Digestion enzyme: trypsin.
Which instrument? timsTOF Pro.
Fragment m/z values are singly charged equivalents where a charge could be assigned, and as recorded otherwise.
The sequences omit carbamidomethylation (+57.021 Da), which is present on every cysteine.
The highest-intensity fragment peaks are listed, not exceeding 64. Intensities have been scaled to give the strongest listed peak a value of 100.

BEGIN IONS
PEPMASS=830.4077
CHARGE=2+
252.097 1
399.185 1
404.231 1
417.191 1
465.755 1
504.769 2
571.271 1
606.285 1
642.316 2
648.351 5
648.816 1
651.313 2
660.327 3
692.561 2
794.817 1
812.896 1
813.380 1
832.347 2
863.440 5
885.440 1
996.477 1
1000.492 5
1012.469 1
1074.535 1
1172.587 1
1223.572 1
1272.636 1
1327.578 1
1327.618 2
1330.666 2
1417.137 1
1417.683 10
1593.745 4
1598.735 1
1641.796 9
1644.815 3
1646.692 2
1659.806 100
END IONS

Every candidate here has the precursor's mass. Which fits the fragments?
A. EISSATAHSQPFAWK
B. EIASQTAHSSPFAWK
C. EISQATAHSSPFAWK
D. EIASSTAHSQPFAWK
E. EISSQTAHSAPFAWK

EISSATAHSQPFAWK, listed as A. The b and y ion matches total 12 for A, 5 for B, 6 for C, 10 for D and 7 for E.

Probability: 99%
Annotation: 399.185: b8 2+, 404.231: y3, 417.191: b4, 571.271: b6-H2O, 642.316: b7-H2O, 648.351: y5, 660.327: b7, 863.440: y7, 1000.492: y8, 1012.469: b10, 1172.587: y10, 1327.618: b13, 1330.666: y12, 1417.683: y13, 1659.806: precursor